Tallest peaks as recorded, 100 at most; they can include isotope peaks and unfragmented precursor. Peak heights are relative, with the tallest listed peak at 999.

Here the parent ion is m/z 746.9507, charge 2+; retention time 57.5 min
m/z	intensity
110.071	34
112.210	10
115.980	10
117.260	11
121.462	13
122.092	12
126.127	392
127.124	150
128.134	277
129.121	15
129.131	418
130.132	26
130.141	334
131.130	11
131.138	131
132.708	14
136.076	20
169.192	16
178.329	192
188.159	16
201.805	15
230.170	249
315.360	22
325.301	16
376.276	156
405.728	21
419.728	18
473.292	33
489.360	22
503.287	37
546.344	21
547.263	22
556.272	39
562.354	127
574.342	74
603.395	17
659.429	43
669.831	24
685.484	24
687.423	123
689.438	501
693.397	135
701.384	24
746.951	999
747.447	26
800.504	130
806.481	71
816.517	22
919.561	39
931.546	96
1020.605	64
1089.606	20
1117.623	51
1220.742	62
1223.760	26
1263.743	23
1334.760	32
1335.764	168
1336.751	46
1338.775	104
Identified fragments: tag reporter (126.127), tag reporter (127.124), tag reporter (128.134), tag reporter (129.131), tag reporter (130.132), tag reporter (130.141), tag reporter (131.138), tag ion (230.170), y1 (376.276), b2 (473.292), a3 (546.344), y2 (562.354), b3 (574.342), a4 (659.429), internal-K(+229.16)TII (685.484), b4 (687.423), y7^2+ (689.438), y3 (693.397), prec^2+ (746.951), prec^2+ isotope (747.447), b5 (800.504), y4 (806.481), y5 (919.561), b6 (931.546), y6 (1020.605), b7 (1117.623)
Likeliest peptide: DK(+229.16)TIIMWK(+229.16), 0.99
Modified residues: a TMT 6/10/11-plex tag on K2 and a TMT 6/10/11-plex tag on K8
Share of listed intensity explained: 80%
From protein: Small ribosomal subunit protein RACK1 (RACK1, P63244)
Location: 37-44
Taxon: Homo sapiens
Observed mass: 1491.887 Da
Order taken from the database: none

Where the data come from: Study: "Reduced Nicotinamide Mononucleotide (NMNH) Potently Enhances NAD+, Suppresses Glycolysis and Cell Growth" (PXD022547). Sample from Homo sapiens. Conditions of this sample: material: cultured cells. The protein sample was treated with trypsin for digestion. The instrument in this experiment was Orbitrap Fusion Lumos; ions were fragmented by HCD.